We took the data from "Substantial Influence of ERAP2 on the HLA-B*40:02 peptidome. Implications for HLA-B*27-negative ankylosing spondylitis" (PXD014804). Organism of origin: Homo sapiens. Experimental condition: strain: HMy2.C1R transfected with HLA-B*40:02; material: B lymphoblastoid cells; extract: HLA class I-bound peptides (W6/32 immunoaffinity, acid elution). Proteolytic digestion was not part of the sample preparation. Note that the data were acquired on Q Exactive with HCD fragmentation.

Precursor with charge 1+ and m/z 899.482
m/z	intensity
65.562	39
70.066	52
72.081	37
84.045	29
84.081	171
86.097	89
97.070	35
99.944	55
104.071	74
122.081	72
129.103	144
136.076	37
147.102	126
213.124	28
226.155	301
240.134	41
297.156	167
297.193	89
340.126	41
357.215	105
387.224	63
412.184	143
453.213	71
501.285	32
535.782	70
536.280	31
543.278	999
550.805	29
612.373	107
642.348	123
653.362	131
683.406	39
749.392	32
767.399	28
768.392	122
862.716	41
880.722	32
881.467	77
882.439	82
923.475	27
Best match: KEVPAQDL (secure, 98%)
Modifications: none
Calculated mass: 898.4760 Da
Bond coverage: 4 of 7
Order taken from the database: K1-E2, P4-Q6
Peaks accounted for: 543.278: y5, 84.081: imm. K-NH3, 297.156: internal PAQ, 412.184: internal PAQD, 653.362: b6, 642.348: y6, 768.392: b7, 357.215: b3, 86.097: imm. L/I, 881.467: precursor-H2O, 70.066: imm. P, 72.081: imm. V, 84.045: imm. E-H2O